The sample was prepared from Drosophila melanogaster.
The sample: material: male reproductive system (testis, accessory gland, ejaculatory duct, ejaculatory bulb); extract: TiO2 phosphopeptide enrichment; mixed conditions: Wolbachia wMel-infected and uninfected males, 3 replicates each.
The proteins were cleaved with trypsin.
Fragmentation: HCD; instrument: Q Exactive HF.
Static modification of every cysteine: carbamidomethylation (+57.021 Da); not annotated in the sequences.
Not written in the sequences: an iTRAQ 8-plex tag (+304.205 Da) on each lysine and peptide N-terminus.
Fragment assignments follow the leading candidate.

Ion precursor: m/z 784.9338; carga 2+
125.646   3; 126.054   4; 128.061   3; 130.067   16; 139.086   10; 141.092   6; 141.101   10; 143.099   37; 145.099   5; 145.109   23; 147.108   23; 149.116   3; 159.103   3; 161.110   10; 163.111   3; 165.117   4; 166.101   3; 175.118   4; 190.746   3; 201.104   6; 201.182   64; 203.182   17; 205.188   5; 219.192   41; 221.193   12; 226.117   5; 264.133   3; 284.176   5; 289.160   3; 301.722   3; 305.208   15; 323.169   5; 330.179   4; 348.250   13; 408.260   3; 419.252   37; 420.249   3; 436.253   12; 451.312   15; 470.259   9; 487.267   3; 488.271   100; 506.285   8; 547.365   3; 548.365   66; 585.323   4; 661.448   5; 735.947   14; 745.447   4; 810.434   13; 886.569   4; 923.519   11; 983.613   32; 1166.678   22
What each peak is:
| m/z | ion |
|---|---|
| 451.312 | y1 |
| 548.365 | y2 |
| 661.448 | y3 |
| 886.569 | y5 |
| 983.613 | y6 |
| 419.252 | b1 |
| 488.271 | b2-H3PO4 |
| 585.323 | b3-H3PO4 |
| 810.434 | b5-H3PO4 |
| 923.519 | b6-H3PO4 |
| 735.947 | precursor-H3PO4^2 |
| 226.117 | int PQ |
| 323.169 | int PPQ |
| 436.253 | int PPQL |
| 305.208 | intact tag |
Best match: NS[Phospho]PPQLPK (99%)
Modified residues: phosphorylation on S2
Monoisotopic mass: 1567.8585 Da
Bond coverage: 6 of 7
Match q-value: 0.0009
Source protein: Ubiquitin carboxyl-terminal hydrolase 7 (Usp7, Q9VYQ8)
Location: 35-42
Order not fixed by the main ion series: P4-Q5